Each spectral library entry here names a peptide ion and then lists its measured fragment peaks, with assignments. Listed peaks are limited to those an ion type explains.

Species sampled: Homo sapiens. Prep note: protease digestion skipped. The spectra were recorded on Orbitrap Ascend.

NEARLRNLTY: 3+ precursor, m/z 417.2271
136.076 <97%> [Y immonium], 182.081 <74%> [y1], 216.098 <10%> [a2], 226.083 <7%> [b2-H2O], 283.130 <9%> [y2], 370.713 <12%> [b6^2], 419.220 <17%> [b7-NH3^2], 837.434 <6%> [b7-NH3],
854.460 <52%> [b7], 939.549 <71%> [a8], 967.546 <35%> [b8], 1006.574 <100%> [y8], 1040.597 <81%> [a9], 1050.580 <51%> [b9-H2O], 1051.561 <14%> [b9-NH3], 1068.593 <35%> [b9],
1117.607 <21%> [y9-H2O], 1135.622 <61%> [y9]
Confidence in the match: 99%

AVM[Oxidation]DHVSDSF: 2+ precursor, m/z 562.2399
120.081 <100%> [F immonium], 143.118 <63%> [a2], 166.086 <94%> [y1], 253.118 <47%> [y2], 570.235 <26%> [b5], 669.302 <47%> [b6], 807.364 <22%> [b8-CH4SO], 871.362 <84%> [b8],
935.356 <22%> [y8-H2O], 940.384 <37%> [b9-H2O], 953.367 <82%> [y8], 958.397 <79%> [b9]
Confidence in the match: 99%

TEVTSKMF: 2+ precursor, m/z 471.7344
120.081 <56%> [F immonium], 166.087 <21%> [y1], 203.103 <90%> [a2], 213.088 <17%> [b2-H2O], 231.098 <100%> [b2], 512.254 <20%> [y4], 613.302 <34%> [y5], 712.369 <67%> [y6]
Confidence in the match: 99%

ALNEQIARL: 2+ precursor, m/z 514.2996
132.102 <10%> [y1], 157.134 <31%> [a2], 185.129 <5%> [b2], 288.204 <9%> [y2], 359.241 <16%> [y3], 428.216 <6%> [b4], 472.326 <22%> [y4], 600.383 <36%> [y5],
712.400 <5%> [y6-NH3], 729.423 <29%> [y6], 826.446 <10%> [y7-NH3], 843.469 <100%> [y7], 879.467 <7%> [b8-NH3]
Confidence in the match: 99%

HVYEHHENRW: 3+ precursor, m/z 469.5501
110.071 <100%> [H immonium], 136.076 <32%> [Y immonium], 159.093 <9%> [W immonium], 209.140 <23%> [a2], 237.135 <20%> [b2], 265.120 <10%> [b4^2], 371.176 <33%> [y5^2], 529.235 <14%> [b4],
585.755 <17%> [y8^2], 604.285 <45%> [y4], 741.347 <20%> [y5], 1269.571 <44%> [y9]
Confidence in the match: 99%

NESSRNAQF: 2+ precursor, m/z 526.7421
120.081 <14%> [F immonium], 166.086 <13%> [y1], 189.088 <5%> [internal ES-CO], 199.072 <7%> [internal ES-H2O], 216.098 <25%> [a2], 217.083 <3%> [internal ES], 226.082 <16%> [b2-H2O], 227.067 <4%> [b2-NH3],
244.093 <12%> [b2], 276.135 <5%> [y2-H2O], 277.118 <7%> [y2-NH3], 331.126 <3%> [b3], 371.659 <4%> [b7-NH3^2], 435.691 <3%> [b8-NH3^2], 517.741 <3%> [prec-H2O^2], 574.258 <4%> [b5],
635.325 <4%> [y5], 722.359 <21%> [y6], 731.344 <4%> [a7], 742.311 <5%> [b7-NH3], 759.337 <25%> [b7], 792.366 <18%> [y7-NH3], 809.390 <100%> [y7], 870.370 <5%> [b8-NH3],
887.397 <27%> [b8], 938.429 <5%> [y8]
Confidence in the match: 99%